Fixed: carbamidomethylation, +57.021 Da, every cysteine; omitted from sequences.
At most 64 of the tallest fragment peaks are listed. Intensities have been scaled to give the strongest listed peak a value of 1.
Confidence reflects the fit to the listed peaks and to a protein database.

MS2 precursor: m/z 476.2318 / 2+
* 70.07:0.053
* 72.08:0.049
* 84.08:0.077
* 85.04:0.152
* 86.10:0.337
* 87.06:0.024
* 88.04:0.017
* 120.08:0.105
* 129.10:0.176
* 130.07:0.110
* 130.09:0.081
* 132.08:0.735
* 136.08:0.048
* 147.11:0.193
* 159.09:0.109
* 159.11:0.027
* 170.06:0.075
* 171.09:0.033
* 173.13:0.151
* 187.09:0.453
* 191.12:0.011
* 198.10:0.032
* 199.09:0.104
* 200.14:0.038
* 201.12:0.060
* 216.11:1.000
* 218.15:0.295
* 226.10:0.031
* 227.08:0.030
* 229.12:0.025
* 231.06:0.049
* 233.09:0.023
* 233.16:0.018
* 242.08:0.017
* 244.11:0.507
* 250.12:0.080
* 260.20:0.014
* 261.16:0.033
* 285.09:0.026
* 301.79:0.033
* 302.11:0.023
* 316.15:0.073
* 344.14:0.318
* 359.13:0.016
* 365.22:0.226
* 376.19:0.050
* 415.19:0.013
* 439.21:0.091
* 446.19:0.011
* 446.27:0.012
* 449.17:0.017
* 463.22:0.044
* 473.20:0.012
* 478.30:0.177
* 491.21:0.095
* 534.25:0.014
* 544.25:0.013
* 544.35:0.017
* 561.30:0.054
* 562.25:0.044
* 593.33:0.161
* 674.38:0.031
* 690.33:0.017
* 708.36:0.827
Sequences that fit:
1. GWDDLFAK [0.99]
Theoretical neutral mass: 950.4498 Da
Bond coverage: 6 of 7
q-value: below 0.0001
Protein: Dynein heavy chain, cytoplasmic (SMACR_00761, A0A8S9A2I0)
Residues: 1533-1540
Neutral mass: 950.449 Da
Peak assignments:
84.08 K-NH3 immonium
86.10 L/I immonium
88.04 D immonium
120.08 F immonium
129.10 y1-H2O
130.09 y1-NH3
147.11 y1
159.09 W immonium
200.14 y2-H2O
201.12 y2-NH3
216.11 a2
218.15 y2
226.10 b2-H2O
229.12 int. DL
231.06 int. DD
233.16 int. LF-CO
244.11 b2
261.16 int. LF
302.11 int. WD
344.14 int. DDL
359.13 b3
365.22 y3
376.19 int. DLF
439.21 y7-NH3²⁺
478.30 y4
491.21 int. DDLF
593.33 y5
708.36 y6

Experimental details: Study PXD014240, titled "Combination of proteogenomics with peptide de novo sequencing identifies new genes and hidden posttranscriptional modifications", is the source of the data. Derived from Sordaria macrospora. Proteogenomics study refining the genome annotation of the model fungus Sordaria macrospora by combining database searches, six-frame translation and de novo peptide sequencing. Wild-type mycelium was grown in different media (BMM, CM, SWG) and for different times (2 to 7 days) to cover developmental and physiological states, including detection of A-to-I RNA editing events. Sample conditions: strain: R19027 (wild type); genotype: wild type; genome: PRJNA391581; material: mycelium; time: 7 days; medium: BMM liquid medium; method: trypsin digestion, pH 8. The proteins underwent trypsin digestion.